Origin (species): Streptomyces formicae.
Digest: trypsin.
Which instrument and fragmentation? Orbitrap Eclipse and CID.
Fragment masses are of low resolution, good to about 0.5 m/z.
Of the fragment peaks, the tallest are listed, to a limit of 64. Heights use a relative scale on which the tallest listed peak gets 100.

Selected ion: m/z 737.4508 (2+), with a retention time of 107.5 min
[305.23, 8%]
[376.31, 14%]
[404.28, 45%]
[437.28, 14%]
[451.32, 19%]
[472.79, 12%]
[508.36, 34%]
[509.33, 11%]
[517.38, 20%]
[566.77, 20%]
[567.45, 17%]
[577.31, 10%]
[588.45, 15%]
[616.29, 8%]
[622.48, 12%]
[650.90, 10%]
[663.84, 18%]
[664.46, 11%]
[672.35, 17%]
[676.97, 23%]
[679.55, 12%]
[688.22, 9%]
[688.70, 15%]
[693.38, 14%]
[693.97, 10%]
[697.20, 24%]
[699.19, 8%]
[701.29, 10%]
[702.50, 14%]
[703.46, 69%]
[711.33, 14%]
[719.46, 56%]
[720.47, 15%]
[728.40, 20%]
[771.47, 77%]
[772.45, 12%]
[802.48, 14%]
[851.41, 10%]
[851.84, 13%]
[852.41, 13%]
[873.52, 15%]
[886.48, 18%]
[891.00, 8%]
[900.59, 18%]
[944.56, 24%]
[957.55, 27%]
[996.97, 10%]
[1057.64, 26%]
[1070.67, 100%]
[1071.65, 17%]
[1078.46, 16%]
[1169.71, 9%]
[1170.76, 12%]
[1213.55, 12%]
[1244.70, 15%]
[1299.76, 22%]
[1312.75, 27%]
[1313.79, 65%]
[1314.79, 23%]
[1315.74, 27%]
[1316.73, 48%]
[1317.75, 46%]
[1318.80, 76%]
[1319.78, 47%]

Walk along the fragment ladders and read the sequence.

Precursor m/z = 737.4508, charge = 2+, neutral mass = 1472.887 Da.

y ladder, read from the C-terminal end, beginning with water plus a proton (19.018):
y? 672.35: +653.33 = a gap, left open
y? 771.47: +99.12 = V
y? 886.48: +115.01 = D
y? 957.55: +71.07 = A
y? 1070.67: +113.12 = L/I
MH+ exceeds the last y ion by 403.22, corresponding to V with the terminal +304.21

From a start of one proton (1.007), the b ions read from the N-terminal end:
b1 404.28: +403.27 = V with the terminal +304.21
b2 517.38: +113.10 = L/I
b3 588.45: +71.07 = A
b4 703.46: +115.01 = D
b5 802.48: +99.02 = V
b6 873.52: +71.04 = A
b7 944.56: +71.04 = A
b8 1057.64: +113.08 = L/I
b9 1170.76: +113.12 = L/I
b10 1299.76: +129.00 = E
Spacing between the final b ion and MH+ minus water: 156.12 = R

Peptide match [TMTpro]-VLADVAAILER; calc. mass 1472.889 Da. Telling L from I takes more than these masses.

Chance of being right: 99%
Explained peaks:
376.31: a1
404.28: b1
517.38: b2
588.45: b3
672.35: y6
703.46: b4
728.40: prec-H2O^2+
771.47: y7
772.45: y7 M+1
802.48: b5
873.52: b6
886.48: y8
944.56: b7
957.55: y9
1057.64: b8
1070.67: y10
1071.65: y10 M+1
1170.76: b9
1299.76: b10